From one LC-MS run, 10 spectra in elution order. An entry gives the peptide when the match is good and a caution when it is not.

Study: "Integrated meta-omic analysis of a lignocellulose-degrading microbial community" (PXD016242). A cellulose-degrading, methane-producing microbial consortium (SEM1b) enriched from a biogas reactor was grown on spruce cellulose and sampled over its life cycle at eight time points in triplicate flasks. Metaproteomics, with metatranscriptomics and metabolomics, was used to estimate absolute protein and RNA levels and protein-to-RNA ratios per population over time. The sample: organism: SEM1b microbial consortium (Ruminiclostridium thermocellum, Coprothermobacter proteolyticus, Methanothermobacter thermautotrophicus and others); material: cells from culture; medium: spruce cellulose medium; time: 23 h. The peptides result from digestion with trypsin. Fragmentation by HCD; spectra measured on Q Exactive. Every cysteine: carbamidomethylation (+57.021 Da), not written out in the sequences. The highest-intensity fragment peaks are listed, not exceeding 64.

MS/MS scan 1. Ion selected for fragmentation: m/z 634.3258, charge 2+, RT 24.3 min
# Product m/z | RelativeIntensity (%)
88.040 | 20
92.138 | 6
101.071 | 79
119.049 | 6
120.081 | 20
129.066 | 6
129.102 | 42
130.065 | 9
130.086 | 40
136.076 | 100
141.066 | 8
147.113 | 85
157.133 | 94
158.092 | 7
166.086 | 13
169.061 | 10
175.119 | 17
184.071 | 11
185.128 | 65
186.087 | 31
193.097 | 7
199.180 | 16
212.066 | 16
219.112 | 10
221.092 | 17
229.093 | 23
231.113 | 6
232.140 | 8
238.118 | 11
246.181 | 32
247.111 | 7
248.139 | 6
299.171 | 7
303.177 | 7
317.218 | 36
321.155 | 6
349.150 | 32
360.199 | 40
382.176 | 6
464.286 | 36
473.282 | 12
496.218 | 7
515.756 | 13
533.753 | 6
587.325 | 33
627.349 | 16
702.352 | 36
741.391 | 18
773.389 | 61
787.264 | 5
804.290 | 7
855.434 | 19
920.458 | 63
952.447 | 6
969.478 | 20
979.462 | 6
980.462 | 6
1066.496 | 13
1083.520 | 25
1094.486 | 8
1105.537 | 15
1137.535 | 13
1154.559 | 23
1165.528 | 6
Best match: IANNNNYFAVK [99%]
Monoisotopic mass: 1266.6357 Da
Bond coverage: 10 of 10
Taxon: Acetivibrio thermocellus
Neutral mass: 1266.637 Da
Stretches of unproven order: none
Peak labels:
120.081 F immonium
129.102 y1-H2O
130.086 y1-NH3
136.076 Y immonium
147.113 y1
157.133 a2
158.092 int AN-CO
185.128 b2
186.087 int AN
219.112 int FA
229.093 int NN
246.181 y2
299.171 b3
317.218 y3
382.176 int YFA
464.286 y4
533.753 y9-NH3++
627.349 y5
741.391 y6
855.434 y7
952.447 y8-NH3
969.478 y8
1066.496 y9-NH3
1083.520 y9
1137.535 y10-NH3
1154.559 y10
Likely also present: YGQFADNIGAGR, charge 2, m/z 634.81; its peaks: y1 175.119, b2 221.092, y2 232.140, y3 303.177, b3 349.150, y4 360.199, y5 473.282, b4 496.218, y6 587.325, y7 702.352, y8 773.389, y9 920.458, b11 1094.486, y11 1105.537

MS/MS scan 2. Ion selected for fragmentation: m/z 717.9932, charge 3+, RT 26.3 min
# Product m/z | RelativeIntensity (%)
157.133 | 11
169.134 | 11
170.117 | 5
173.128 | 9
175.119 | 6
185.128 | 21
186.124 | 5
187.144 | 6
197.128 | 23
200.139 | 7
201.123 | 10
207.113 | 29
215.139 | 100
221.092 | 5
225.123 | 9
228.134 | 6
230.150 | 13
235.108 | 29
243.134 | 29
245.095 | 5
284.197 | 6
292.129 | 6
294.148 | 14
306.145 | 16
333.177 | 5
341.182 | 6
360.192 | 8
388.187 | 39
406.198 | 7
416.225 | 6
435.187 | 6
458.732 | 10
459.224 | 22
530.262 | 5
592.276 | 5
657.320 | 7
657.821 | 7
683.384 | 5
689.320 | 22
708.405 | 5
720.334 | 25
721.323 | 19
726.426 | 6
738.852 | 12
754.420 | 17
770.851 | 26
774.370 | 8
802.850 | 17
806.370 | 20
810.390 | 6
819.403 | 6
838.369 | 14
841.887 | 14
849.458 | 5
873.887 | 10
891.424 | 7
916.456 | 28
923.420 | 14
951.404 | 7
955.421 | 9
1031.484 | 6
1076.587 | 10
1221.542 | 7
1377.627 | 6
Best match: EIYAAYGVDTDRVM[Oxidation]EEM[Oxidation]K [90%]
Monoisotopic mass: 2150.9500 Da
Bond coverage: 6 of 17
Taxon: Thermoclostridium stercorarium
Neutral mass: 2150.958 Da
Stretches of unproven order: E1-I2, G7-E16, M17-K18
Peak labels:
215.139 a2
225.123 b2-H2O
230.150 y2-CH4SO
243.134 b2
292.129 int AYG
294.148 y2
306.145 int YAA
388.187 b3-H2O
406.198 b3
435.187 int YGVD
459.224 b4-H2O
530.262 b5-H2O
689.320 y12-CH4SO++
721.323 y12++
770.851 y13-CH4SO++
802.850 y13++
806.370 y14-CH4SO++
838.369 y14++
841.887 y15-CH4SO++
873.887 y15++
923.420 y16-CH4SO++
955.421 y16++
1221.542 y10-CH4SO
1377.627 y12-CH4SO

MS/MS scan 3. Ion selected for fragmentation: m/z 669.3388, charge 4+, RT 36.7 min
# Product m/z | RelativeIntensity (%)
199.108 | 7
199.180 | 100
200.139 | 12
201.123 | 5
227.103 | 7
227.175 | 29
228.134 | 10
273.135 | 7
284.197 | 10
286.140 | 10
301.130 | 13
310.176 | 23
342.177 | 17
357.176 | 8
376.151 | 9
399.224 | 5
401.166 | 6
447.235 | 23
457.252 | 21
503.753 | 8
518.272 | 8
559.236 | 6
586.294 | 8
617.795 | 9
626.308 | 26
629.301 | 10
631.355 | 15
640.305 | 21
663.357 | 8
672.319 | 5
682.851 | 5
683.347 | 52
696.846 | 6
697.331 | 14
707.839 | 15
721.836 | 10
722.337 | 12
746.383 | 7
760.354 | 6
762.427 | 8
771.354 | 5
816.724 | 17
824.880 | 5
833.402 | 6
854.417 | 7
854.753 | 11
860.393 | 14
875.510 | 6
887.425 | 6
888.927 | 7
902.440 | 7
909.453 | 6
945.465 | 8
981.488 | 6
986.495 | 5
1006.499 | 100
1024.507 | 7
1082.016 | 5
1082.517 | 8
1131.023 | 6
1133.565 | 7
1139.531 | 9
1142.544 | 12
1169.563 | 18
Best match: ILGLDDSALKNNNHYPYDLAHYK [99%]
Monoisotopic mass: 2673.3187 Da
Bond coverage: 17 of 22
Taxon: Acetivibrio thermocellus
Neutral mass: 2673.326 Da
Stretches of unproven order: S7-A8, N11-H14, Y22-K23
Peak labels:
199.180 a2
227.175 b2
273.135 int HY-CO
284.197 b3
286.140 int GLD
301.130 int HY
310.176 y2
376.151 int PYD
399.224 int LGLD
401.166 int GLDD
447.235 y3
503.753 y8++
518.272 y4
631.355 y5
697.331 int PYDLAH
746.383 y6
816.724 y21+++
824.880 y13++
854.417 y22+++
854.753 y22+++ isotope
888.927 y14++
909.453 y7
945.465 y15++
1006.499 y8
1024.507 y17++
1082.016 y18++
1082.517 y18++ isotope
1131.023 y19-NH3++
1139.531 y19++
1169.563 y9

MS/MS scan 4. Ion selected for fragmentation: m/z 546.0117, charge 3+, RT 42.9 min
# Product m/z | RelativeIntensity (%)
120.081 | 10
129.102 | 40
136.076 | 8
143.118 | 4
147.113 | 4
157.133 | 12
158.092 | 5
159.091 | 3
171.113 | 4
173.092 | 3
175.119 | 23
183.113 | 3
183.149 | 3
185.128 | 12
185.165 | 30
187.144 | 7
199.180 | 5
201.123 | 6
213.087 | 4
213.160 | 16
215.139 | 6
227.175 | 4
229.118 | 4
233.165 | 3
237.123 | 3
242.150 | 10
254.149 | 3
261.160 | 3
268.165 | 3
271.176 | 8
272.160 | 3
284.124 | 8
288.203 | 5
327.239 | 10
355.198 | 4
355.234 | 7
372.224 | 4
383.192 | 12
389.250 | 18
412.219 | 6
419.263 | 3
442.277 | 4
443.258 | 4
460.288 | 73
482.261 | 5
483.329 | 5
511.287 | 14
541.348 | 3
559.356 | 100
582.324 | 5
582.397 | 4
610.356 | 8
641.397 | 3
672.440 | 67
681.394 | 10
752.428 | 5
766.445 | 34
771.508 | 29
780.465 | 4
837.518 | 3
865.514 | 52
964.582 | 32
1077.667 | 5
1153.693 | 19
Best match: LAGLKPDAVIVIATVR [50%] / LAGLKPDAVIIVATVR [25%]
Neutral mass: 1635.013 Da
Peak labels for the first candidate:
143.118 int GL-CO
157.133 a2
158.092 y1-NH3
171.113 int GL
173.092 int AT
175.119 y1
183.113 int TV-H2O
185.128 b2
185.165 int VI-CO
201.123 int TV
213.087 int PD
213.160 int VI
233.165 b5-H2O++
242.150 b3
254.149 int ATV-H2O
271.176 y5-H2O++
272.160 int ATV
284.124 int PDA
327.239 a4
355.234 b4
383.192 int PDAV
412.219 int KPDA
483.329 b5
541.348 y5-H2O
559.356 y5
641.397 y12++
766.445 b8
771.508 y7
837.518 a9
865.514 b9
1077.667 b11
1153.693 y11

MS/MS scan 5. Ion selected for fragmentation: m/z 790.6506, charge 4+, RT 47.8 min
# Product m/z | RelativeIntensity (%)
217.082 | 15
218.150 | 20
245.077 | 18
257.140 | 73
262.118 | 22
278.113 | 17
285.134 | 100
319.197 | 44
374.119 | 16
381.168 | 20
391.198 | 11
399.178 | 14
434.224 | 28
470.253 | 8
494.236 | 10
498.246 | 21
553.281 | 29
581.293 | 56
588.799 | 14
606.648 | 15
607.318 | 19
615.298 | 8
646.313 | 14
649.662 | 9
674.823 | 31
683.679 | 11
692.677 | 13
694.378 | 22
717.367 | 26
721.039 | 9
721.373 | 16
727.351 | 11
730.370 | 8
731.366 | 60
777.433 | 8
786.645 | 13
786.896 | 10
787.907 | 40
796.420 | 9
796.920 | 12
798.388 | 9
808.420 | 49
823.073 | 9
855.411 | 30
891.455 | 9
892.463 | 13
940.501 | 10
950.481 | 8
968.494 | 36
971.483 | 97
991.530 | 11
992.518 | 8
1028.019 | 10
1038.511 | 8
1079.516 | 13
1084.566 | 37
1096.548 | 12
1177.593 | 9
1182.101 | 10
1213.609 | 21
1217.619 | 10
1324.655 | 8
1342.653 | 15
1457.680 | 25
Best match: HFNVTQAGIHADGLLKDEEIYNIFDTAK [99%]
Monoisotopic mass: 3158.5673 Da
Bond coverage: 24 of 27
Taxon: Acetivibrio thermocellus
Neutral mass: 3158.573 Da
Stretches of unproven order: H1-F2, T5-Q6, A27-K28
Peak labels:
217.082 int DT
218.150 y2
245.077 int DE
257.140 a2
262.118 int FN
278.113 int YN
285.134 b2
319.197 y3
374.119 int DEE
381.168 b3-H2O
391.198 int IYN
399.178 b3
434.224 y4
470.253 a4
498.246 b4
553.281 b10++
581.293 y5
588.799 b11++
606.648 b17+++
646.313 b12++
649.662 b18+++
674.823 b13++
692.677 b19+++
694.378 y6
727.351 b6
730.370 b20+++
731.366 b14++
787.907 b15++
798.388 b7
808.420 y7
855.411 b8
940.501 a9
950.481 b9-H2O
968.494 b9
971.483 y8
1028.019 y18++
1038.511 b19++
1084.566 y9
1096.548 y19++
1213.609 y10
1342.653 y11
1457.680 y12

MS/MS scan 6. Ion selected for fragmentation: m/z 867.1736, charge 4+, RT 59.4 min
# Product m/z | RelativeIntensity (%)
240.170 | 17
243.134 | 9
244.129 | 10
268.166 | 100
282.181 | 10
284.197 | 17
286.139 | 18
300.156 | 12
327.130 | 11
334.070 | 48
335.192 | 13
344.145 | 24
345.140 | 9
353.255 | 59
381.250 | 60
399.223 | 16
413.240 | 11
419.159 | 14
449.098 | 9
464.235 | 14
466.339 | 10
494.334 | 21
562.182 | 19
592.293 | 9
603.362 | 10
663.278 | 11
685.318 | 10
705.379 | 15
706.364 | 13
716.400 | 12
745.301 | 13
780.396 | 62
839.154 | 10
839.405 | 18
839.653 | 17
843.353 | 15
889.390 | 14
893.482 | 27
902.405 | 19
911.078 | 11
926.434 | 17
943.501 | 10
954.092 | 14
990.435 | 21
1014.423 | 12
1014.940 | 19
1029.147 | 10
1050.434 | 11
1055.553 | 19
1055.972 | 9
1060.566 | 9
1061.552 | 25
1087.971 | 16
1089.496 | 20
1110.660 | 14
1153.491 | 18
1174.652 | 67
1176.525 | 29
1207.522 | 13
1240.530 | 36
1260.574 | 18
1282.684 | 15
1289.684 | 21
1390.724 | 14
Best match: LPGIIIEGLFTHFASADEADKSYTYM[Oxidation]QFER [90%]
Monoisotopic mass: 3464.6599 Da
Bond coverage: 8 of 29
Taxon: Acetivibrio thermocellus
Neutral mass: 3464.665 Da
Stretches of unproven order: L1-G3, I6-H12, F13-K21, Y25-R30
Peak labels:
240.170 a3
268.166 b3
284.197 int GII
300.156 int IEG
345.140 int ASAD
353.255 a4
381.250 b4
413.240 int IIEG
466.339 a5
494.334 b5
889.390 y6
926.434 y7-CH4SO
990.435 y7
1029.147 y26+++
1055.972 y18-CH4SO++
1087.971 y18++
1089.496 y8-CH4SO
1153.491 y8
1176.525 y9-CH4SO
1240.530 y9
Likely also present: DVESQINQILQETSK, charge 2, m/z 866.44; its peaks: y3 335.192, b3 344.145, y4 464.235, y5 592.293, y6 705.379, y9 1060.566

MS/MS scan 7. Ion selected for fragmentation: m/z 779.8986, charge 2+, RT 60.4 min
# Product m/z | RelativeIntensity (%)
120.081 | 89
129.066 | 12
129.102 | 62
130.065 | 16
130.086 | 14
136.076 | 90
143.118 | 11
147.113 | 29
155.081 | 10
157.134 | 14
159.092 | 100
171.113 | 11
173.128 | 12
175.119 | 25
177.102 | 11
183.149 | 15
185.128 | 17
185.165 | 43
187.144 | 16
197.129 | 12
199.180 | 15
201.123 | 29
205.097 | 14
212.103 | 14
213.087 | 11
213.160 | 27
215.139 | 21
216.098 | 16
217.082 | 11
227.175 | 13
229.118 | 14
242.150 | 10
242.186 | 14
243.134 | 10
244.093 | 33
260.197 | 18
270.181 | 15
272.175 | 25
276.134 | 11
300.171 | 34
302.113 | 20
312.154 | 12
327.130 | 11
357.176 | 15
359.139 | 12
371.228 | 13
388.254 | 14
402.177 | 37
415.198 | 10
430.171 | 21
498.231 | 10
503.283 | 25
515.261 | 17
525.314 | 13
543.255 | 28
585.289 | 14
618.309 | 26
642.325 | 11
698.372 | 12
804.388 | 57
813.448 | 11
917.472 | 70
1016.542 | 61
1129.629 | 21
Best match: AGDWLVLWDDQLK [99%]
Monoisotopic mass: 1557.7827 Da
Bond coverage: 11 of 12
Taxon: Coprothermobacter proteolyticus
Neutral mass: 1557.783 Da
Stretches of unproven order: A1-G2
Peak labels:
129.066 b2
129.102 y1-H2O
130.086 y1-NH3
147.113 y1
159.092 W immonium
216.098 a3
242.186 y2-H2O
244.093 b3
260.197 y2
357.176 int DQL
371.228 y3-NH3
388.254 y3
402.177 a4
415.198 int DWL
430.171 b4
503.283 y4
515.261 a5
543.255 b5
618.309 y5
642.325 b6
804.388 y6
917.472 y7
1016.542 y8
1129.629 y9

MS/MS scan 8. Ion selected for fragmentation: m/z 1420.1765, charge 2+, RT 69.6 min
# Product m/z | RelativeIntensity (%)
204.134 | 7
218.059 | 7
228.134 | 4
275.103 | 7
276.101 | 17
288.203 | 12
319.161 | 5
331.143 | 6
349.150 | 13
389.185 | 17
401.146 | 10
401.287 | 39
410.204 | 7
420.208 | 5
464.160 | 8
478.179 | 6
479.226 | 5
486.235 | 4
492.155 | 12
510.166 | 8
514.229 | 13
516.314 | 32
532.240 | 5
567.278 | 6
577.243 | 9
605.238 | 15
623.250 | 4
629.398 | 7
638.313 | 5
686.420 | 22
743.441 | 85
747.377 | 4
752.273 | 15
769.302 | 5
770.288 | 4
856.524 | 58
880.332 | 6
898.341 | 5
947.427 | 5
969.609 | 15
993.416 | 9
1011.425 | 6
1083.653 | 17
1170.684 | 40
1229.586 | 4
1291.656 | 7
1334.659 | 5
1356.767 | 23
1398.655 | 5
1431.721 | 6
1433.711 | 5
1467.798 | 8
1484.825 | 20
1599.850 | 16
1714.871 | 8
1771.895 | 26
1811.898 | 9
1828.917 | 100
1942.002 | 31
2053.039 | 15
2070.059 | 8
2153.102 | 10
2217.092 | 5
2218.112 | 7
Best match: EYGCIM[Oxidation]QLGGDDQWSNILGGIDLIR [99%]
Monoisotopic mass: 2838.3317 Da
Bond coverage: 20 of 24
Taxon: Acetivibrio thermocellus
Neutral mass: 2838.338 Da
Stretches of unproven order: E1-C4, I24-R25
Peak labels:
218.059 int GC
228.134 int NI
275.103 b2-H2O
276.101 int M[Oxidation]Q
288.203 y2
331.143 int GCI
389.185 int IM[Oxidation]Q
401.287 y3
478.179 int GCIM[Oxidation]
492.155 b4-H2O
510.166 b4
516.314 y4
605.238 b5-H2O
623.250 b5
629.398 y5
686.420 y6
743.441 y7
752.273 b6-H2O
770.288 b6
856.524 y8
880.332 b7-H2O
898.341 b7
947.427 b8-CH4SO
969.609 y9
993.416 b8-H2O
1011.425 b8
1083.653 y10
1170.684 y11
1356.767 y12
1467.798 y13-NH3
1484.825 y13
1599.850 y14
1714.871 y15
1771.895 y16
1811.898 y17-NH3
1828.917 y17
1942.002 y18
2053.039 y19-NH3
2070.059 y19
2153.102 y20-CH4SO
2217.092 y20
2218.112 y20 isotope

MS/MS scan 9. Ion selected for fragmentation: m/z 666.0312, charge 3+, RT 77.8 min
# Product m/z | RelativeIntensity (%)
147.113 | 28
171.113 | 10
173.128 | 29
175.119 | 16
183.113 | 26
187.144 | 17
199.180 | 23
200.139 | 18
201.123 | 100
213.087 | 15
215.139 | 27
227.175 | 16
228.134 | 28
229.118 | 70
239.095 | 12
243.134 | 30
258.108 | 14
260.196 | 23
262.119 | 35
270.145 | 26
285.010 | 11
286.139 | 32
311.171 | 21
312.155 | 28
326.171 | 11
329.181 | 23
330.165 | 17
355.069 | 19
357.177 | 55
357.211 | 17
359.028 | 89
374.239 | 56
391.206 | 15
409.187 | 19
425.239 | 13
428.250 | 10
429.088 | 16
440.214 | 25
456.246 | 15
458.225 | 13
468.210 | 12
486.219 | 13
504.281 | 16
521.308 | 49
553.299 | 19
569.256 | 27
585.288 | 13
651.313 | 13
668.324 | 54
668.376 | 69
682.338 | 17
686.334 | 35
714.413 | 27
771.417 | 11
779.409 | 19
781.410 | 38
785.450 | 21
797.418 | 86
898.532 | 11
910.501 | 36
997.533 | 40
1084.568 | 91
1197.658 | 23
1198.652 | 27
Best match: VEGAVETIISSLEFFNLK [99%]
Monoisotopic mass: 1995.0565 Da
Bond coverage: 16 of 17
Taxon: Acetivibrio thermocellus
Neutral mass: 1995.072 Da
Stretches of unproven order: V1-E2
Peak labels:
147.113 y1
171.113 int AV
187.144 int TI-CO
199.180 int II-CO
200.139 int NL-CO
201.123 a2
215.139 int TI
227.175 int II
228.134 int NL
229.118 b2
243.134 int LE
258.108 int EGA
260.196 y2
262.119 int FN
286.139 b3
312.155 int VET-H2O
329.181 a4
330.165 int VET
357.177 b4
357.211 y3-NH3
374.239 y3
409.187 int FFN
428.250 a5
456.246 b5
504.281 y4-NH3
521.308 y4
585.288 b6
668.324 b7-H2O
668.376 y5
686.334 b7
779.409 y6-H2O
781.410 b8-H2O
797.418 y6
910.501 y7
997.533 y8
1084.568 y9
1197.658 y10
1198.652 y10 isotope

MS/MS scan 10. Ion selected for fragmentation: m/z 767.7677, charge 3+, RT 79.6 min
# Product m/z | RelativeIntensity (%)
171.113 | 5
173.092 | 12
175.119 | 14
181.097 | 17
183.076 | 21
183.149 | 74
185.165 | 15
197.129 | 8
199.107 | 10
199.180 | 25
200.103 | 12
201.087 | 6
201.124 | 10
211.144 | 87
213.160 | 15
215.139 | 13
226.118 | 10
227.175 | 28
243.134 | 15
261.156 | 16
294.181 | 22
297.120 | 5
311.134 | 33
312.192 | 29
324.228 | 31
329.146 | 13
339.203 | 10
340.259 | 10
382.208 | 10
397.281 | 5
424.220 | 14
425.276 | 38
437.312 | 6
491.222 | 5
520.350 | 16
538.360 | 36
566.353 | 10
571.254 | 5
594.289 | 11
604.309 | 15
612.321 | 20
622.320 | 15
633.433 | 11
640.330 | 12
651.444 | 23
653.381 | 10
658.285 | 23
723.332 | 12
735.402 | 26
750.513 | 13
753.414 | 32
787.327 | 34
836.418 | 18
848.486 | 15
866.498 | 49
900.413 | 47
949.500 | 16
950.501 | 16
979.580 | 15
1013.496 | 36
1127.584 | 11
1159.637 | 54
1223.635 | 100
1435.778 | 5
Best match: EAQPTILILVPLILESM[Oxidation]YNK [99%]
Monoisotopic mass: 2300.2702 Da
Bond coverage: 14 of 19
Taxon: Acetivibrio thermocellus
Neutral mass: 2300.281 Da
Stretches of unproven order: E1-A2, P4-I6, P11-L12, N19-K20
Peak labels:
171.113 int PT-CO
173.092 a2
181.097 int PT-H2O
183.076 b2-H2O
183.149 int PL-CO
185.165 int LV-CO
197.129 int VP
199.107 int PT
199.180 int IL-CO
200.103 int AQ
201.087 b2
211.144 int PL
213.160 int LV
215.139 int TI
226.118 int QP
227.175 int IL
243.134 int LE
261.156 y2
294.181 int PTI-H2O
311.134 b3-H2O
312.192 int PTI
324.228 int PLI
329.146 b3
340.259 int ILI
424.220 y3
425.276 int PTIL
437.312 int PLIL
538.360 int PTILI
566.353 int PLILE
571.254 y4
594.289 y5-CH4SO
612.321 y10++
622.320 b6-H2O
640.330 b6
651.444 int PTILIL
658.285 y5
723.332 y6-CH4SO
735.402 b7-H2O
753.414 b7
787.327 y6
836.418 y7-CH4SO
848.486 b8-H2O
866.498 b8
900.413 y7
949.500 y8-CH4SO
950.501 y8-CH4SO isotope
979.580 b9
1013.496 y8
1159.637 y10-CH4SO
1223.635 y10
1435.778 y12